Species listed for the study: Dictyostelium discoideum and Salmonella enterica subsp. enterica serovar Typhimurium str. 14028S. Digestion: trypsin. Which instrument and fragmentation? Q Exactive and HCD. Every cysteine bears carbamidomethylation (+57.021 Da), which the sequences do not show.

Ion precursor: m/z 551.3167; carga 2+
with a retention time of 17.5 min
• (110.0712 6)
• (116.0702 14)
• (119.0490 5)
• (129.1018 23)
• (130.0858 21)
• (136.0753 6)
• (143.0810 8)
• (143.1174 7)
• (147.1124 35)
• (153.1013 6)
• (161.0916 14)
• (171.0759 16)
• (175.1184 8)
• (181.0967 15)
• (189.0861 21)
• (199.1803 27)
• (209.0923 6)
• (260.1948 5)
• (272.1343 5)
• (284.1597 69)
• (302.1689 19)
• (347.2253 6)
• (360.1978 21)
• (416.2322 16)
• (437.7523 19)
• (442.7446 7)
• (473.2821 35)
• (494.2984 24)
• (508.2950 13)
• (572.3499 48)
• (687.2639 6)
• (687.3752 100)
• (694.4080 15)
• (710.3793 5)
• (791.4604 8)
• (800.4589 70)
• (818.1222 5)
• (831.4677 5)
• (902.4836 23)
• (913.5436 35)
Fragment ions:
* 175.1184 = y1 +R
* 360.1978 = y3 +AN
* 473.2821 = y4 +L
* 572.3499 = y5 +V
* 687.3752 = y6 +D
* 800.4589 = y7 +L
* 913.5436 = y8 +L
* 189.0861 = b2 +ST
* 302.1689 = b3 +L
* 272.1343 = y2-NH3
* 171.0759 = b2-H2O
* 284.1597 = b3-H2O
* 161.0916 = a2
Top hit: STLLDVLANR [confident, 99%]
Modifications: none
Elemental formula: C47H84N14O16
Precursor mass error: -0.1 ppm
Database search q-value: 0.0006
Order not fixed by the main ion series: S1-T2, A8-N9